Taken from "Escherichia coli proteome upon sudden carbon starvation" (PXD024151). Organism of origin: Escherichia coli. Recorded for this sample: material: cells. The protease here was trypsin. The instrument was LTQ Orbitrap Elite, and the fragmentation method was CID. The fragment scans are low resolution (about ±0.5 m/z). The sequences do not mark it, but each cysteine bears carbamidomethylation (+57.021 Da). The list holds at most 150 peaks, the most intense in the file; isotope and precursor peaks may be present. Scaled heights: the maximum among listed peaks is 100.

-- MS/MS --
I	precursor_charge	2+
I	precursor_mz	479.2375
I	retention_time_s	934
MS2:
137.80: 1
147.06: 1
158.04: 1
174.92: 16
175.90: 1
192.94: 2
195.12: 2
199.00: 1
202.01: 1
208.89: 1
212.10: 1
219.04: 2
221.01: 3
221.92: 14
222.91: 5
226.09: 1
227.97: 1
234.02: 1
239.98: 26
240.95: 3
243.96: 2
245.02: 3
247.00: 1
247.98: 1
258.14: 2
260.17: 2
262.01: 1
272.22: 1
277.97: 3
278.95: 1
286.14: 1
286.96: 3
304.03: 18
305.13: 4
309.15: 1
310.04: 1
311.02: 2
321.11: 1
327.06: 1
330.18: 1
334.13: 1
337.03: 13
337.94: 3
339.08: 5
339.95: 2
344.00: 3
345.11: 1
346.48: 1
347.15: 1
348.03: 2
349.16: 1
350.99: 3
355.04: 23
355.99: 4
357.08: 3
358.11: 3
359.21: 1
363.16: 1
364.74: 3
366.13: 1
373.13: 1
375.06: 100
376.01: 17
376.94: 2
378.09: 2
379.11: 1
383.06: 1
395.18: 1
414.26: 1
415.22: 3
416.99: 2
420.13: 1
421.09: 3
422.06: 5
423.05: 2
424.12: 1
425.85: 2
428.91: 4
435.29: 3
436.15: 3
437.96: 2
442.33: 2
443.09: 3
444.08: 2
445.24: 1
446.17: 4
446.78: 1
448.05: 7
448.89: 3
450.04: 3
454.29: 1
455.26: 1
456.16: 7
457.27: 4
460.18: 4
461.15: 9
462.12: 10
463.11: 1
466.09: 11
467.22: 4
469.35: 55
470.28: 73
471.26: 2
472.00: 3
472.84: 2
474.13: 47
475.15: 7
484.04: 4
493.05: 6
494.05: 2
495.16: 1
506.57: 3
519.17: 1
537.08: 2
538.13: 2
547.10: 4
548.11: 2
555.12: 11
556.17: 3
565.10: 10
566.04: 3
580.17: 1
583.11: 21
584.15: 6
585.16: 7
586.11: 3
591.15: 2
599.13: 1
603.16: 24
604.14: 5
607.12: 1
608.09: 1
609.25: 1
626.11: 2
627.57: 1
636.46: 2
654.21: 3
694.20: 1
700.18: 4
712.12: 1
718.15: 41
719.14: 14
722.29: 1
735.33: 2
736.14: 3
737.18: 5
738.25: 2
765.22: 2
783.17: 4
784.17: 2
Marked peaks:
375.06 y3
470.28 p-H2O²⁺
474.13 y4
718.15 y6
239.98 b2
603.16 y5
355.04 b3
583.11 b5
304.03 y2
376.01 y3 iso1
174.92 y1
719.14 y6 iso1
221.92 b2-H2O
337.03 b3-H2O
555.12 a5
466.09 b4-H2O
565.10 b5-H2O
585.16 y5-H2O
475.15 y4 iso1
584.15 b5 iso1
604.14 y5 iso1
484.04 b4
355.99 b3 iso1
700.18 y6-H2O
467.22 b4-H2O iso1
783.17 b7
654.21 b6
286.96 y2-NH3
784.17 b7 iso1
Sequences that fit:
- (pyro)-QKDEVAER, probability 99%
Elemental formula: C39H64N12O16
Theoretical neutral mass: 956.4563 Da
Error: +4.3 ppm
Matched intensity: 62%
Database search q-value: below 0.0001
Protein: Protein YqjC (yqjC, P42616)
Protein positions: 77-84
Species: Escherichia coli
Order not shown by the fragments: Q1-K2